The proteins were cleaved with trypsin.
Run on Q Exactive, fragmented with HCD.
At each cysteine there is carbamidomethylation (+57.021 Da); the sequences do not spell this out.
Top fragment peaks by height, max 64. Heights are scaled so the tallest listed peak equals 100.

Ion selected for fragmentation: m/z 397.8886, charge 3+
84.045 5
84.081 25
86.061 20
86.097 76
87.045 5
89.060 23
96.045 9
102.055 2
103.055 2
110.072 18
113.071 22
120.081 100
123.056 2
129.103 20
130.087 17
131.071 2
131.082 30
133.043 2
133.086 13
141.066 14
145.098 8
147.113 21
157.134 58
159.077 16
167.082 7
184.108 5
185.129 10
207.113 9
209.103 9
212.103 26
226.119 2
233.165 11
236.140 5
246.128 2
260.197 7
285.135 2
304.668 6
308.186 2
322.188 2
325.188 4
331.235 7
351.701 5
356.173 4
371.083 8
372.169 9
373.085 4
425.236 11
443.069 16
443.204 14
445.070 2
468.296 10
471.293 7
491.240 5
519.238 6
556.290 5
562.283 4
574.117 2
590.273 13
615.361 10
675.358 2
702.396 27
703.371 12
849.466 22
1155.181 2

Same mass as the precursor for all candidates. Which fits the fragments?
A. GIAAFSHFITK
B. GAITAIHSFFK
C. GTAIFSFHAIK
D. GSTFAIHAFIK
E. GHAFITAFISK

(C)
Matched fragment ions of the b and y series: 1 for A, 3 for B, 11 for C, 4 for D and 1 for E.

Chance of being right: 99%
Assignments:
  84.081 K-NH3 immonium
  86.097 L/I immonium
  110.072 H immonium
  120.081 F immonium
  129.103 y1-H2O
  130.087 y1-NH3
  131.082 a2
  141.066 b2-H2O
  147.113 y1
  157.134 int(AI-CO)
  159.077 b2
  185.129 int(AI)
  209.103 int(HA)
  212.103 b3-H2O
  260.197 y2
  285.135 int(FH)
  308.186 y5++
  322.188 int(HAI)
  325.188 b4-H2O
  331.235 y3
  351.701 y6++
  356.173 int(FHA)
  372.169 int(SFH)
  425.236 y7++
  443.204 int(SFHA)
  468.296 y4
  519.238 int(FSFH)
  615.361 y5
  702.396 y6
  849.466 y7